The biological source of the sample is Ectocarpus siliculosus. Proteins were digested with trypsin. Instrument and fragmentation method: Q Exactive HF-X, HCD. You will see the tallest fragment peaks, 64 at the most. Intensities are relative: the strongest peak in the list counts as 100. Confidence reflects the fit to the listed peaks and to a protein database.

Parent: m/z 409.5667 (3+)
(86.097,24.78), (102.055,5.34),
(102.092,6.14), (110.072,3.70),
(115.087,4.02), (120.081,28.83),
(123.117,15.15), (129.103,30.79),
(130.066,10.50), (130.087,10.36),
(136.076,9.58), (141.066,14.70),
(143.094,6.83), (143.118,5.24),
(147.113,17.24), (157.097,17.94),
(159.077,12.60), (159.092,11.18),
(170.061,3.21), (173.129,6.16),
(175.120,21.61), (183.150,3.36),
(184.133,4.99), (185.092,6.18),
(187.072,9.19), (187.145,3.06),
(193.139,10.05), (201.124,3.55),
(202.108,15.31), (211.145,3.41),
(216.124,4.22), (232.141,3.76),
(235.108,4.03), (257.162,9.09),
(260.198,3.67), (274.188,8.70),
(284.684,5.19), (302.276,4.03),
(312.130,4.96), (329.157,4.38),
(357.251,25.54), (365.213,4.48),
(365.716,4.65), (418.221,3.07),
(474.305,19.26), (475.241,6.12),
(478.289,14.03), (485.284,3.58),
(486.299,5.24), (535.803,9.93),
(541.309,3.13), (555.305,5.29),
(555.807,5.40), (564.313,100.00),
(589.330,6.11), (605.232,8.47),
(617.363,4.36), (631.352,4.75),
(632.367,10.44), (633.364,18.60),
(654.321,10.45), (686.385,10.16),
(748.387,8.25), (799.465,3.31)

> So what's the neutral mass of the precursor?
1225.678 Da = 3 × (m/z − 1.00728).

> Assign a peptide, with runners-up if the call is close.
VGDRLPDSIVR
Match confidence: confident
Other candidates: -

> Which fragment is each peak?
immonium L/I = 86.097 | a(2) = 129.103 | b(2) = 157.097 | SI-CO internal = 173.129 | y(1) = 175.120 | LP-CO internal = 183.150 | SI internal = 201.124 | LP internal = 211.145 | y(2)-NH3 = 257.162 | y(2) = 274.188 | GDR internal = 329.157 | y(4) = 474.305 | y(8)^2+ = 478.289 | y(9)^2+ = 535.803 | b(5) = 541.309 | y(10)-H2O^2+ = 555.305 | y(10)-H2O^2+ iso1 = 555.807 | y(10)^2+ = 564.313 | y(5) = 589.330 | y(6) = 686.385 | y(7) = 799.465

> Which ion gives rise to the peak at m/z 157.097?
The signal at m/z 157.097 is annotated b(2): the first 2 residues (VG), charge 1+.